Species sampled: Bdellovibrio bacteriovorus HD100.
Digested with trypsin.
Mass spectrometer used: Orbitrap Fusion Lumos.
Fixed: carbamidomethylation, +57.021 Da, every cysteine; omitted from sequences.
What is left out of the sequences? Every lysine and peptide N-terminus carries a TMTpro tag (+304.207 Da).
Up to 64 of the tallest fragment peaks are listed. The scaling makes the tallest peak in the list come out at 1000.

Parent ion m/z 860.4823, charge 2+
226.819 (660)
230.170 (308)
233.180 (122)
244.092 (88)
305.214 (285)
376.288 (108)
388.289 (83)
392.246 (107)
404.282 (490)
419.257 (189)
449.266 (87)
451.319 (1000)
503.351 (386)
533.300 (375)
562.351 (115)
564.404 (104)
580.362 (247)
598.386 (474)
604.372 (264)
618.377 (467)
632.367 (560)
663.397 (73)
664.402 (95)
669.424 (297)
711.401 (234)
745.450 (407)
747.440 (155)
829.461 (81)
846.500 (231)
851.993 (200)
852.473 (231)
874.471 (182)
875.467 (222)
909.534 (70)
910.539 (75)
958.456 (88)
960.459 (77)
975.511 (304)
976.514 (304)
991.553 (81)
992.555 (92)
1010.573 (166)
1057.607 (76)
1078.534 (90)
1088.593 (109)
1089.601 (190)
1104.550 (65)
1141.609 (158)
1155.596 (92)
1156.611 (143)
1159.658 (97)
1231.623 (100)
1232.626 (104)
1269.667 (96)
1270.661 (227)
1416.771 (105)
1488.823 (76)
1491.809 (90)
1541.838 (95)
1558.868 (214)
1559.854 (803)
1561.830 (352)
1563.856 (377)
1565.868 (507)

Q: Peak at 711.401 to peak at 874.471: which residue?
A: With a residue mass of 163.063, tyrosine (Y) matches the gap of 163.070.

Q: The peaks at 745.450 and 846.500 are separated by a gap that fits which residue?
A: Here the gap is 101.050, a match for threonine (T) with its residue mass of 101.048.

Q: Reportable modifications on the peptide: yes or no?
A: No, there is none to report.

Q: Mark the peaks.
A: 451.319 (y1 +K); 580.362 (y2 +E); 711.401 (y3 +M); 874.471 (y4 +Y); 975.511 (y5 +T); 1088.593 (y6 +I); 419.257 (b1 +N); 533.300 (b2 +N); 632.367 (b3 +V); 745.450 (b4 +I); 846.500 (b5 +T); 562.351 (y2-H2O); 991.553 (b6-H2O); 604.372 (a3); 305.214 (cleaved tag); 976.514 (y5 13C); 992.555 (b6-H2O 13C)

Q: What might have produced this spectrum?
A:
1) NNVITYMEK, probability 0.99